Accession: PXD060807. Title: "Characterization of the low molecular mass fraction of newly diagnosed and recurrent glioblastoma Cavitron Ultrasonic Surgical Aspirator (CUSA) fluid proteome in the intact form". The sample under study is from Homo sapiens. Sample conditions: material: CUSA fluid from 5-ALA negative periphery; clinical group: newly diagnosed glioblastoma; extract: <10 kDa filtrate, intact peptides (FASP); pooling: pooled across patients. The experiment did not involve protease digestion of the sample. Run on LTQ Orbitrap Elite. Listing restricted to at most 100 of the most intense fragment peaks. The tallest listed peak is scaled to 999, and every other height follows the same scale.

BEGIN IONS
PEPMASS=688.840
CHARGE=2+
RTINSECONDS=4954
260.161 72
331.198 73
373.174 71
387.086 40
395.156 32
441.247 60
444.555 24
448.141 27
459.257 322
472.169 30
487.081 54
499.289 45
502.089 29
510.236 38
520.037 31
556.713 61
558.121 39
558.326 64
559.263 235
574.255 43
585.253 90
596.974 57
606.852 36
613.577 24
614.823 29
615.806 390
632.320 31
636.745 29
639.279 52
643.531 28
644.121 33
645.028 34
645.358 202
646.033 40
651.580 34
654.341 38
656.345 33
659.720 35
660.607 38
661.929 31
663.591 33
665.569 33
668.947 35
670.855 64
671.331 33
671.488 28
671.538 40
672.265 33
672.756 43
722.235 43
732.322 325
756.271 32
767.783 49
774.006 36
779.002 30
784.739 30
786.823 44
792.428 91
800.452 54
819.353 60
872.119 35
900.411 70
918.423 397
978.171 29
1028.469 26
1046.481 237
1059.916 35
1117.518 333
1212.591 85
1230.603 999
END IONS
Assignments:
260.161: y2
331.198: y3
373.174: int. GSDL
441.247: y4-H2O
459.257: y4
472.169: b5
558.326: y5
585.253: b6
645.358: y6
732.322: b7
792.428: y7
819.353: b8
900.411: b9-H2O
918.423: b9
1028.469: b10-H2O
1046.481: b10
1117.518: b11
1212.591: b12-H2O
1230.603: b12
Candidates:
* DPGSDLFSVQALQ - 0.98
Matched intensity: 60%; Bonds covered: 8 of 12; Protein's organism: Homo sapiens; Observed mass: 1375.665 Da; Residues the ladder does not order: D1-D5